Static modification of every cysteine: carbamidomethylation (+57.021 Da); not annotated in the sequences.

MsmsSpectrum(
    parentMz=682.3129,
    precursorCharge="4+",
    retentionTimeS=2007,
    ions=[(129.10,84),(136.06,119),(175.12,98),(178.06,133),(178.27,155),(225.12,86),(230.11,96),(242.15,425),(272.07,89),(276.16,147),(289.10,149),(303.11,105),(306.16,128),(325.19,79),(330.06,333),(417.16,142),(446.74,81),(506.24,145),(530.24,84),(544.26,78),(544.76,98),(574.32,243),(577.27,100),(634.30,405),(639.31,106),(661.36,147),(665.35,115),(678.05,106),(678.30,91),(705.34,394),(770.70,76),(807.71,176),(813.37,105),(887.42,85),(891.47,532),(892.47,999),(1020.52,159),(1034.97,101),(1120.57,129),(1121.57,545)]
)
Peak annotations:
mz,ion
175.12,y1
306.16,y2
506.24,y4
577.27,y5
634.30,y6
705.34,y7
1034.97,y18^2
770.70,y20^3
813.37,y21^3
289.10,b2
417.16,b3
530.24,b4
807.71,b21^3
272.07,b2-NH3
678.05,prec-NH3^4
678.30,prec-NH3^4 iso1
Match: CQQLQQEYSRKEEEGQAGAAEMR, fairly confident
Calculated monoisotopic mass: 2725.2184 Da; Error: +1.5 ppm; Matched intensity: 32%; Bond coverage: 10 of 22; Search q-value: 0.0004; Species: Mus musculus; Residues the ladder does not order: C1-Q2, Q6-Q16, A20-E21

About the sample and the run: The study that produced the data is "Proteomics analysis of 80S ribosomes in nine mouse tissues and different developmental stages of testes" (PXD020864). The material is from Mus musculus. Recorded for this sample: material: liver; time: adult; extract: 80S ribosome (monosome) proteins. Peptides were produced with trypsin as the protease. MS2 spectra: HCD, acquired on Orbitrap Fusion Lumos.